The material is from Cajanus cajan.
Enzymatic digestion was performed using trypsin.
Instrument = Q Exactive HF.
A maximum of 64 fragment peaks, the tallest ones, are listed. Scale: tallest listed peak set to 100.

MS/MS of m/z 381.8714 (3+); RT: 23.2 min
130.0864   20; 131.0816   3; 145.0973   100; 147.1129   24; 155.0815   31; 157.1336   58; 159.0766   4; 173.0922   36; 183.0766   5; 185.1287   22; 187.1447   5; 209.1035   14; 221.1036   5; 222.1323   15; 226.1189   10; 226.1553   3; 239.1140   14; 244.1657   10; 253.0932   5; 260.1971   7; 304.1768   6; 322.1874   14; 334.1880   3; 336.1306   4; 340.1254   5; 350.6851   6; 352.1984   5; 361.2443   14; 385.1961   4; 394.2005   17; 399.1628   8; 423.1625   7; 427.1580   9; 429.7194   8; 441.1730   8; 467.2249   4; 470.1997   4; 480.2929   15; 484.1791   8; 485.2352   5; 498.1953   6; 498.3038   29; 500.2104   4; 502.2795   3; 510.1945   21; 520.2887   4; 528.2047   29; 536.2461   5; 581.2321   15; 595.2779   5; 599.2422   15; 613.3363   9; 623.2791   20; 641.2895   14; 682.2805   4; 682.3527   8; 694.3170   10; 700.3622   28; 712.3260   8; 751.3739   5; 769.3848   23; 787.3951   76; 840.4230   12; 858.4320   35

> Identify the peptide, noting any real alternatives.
{"LATASSDHTIK": "99%"}

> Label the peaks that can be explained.
147.1129 (y1); 260.1971 (y2); 361.2443 (y3); 498.3038 (y4); 613.3363 (y5); 700.3622 (y6); 350.6851 (y6(2+)); 787.3951 (y7); 394.2005 (y7(2+)); 858.4320 (y8); 429.7194 (y8(2+)); 185.1287 (b2); 130.0864 (y1-NH3); 480.2929 (y4-H2O); 682.3527 (y6-H2O); 769.3848 (y7-H2O); 385.1961 (y7-H2O(2+)); 840.4230 (y8-H2O); 157.1336 (a2); 131.0816 (internal AS-CO); 145.0973 (internal AT-CO); 155.0815 (internal AT-H2O); 159.0766 (internal AS); 173.0922 (internal AT); 221.1036 (internal HT-H2O); 239.1140 (internal HT); 253.0932 (internal DH); 334.1880 (internal HTI-H2O); 340.1254 (internal SDH); 352.1984 (internal HTI); 427.1580 (internal SSDH); 441.1730 (internal SDHT); 467.2249 (internal DHTI)

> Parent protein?
Protein SEC13 isogeny (KK1_025907, A0A151SBH2), residues 26 to 36 (not unique: other genes encoding it, 1).

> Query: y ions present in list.
y1, y2, y3, y4, y5, y6, y7 and y8.

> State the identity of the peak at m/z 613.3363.
Peak m/z 613.3363 -> y5: the last 5 residues (DHTIK), charge 1+.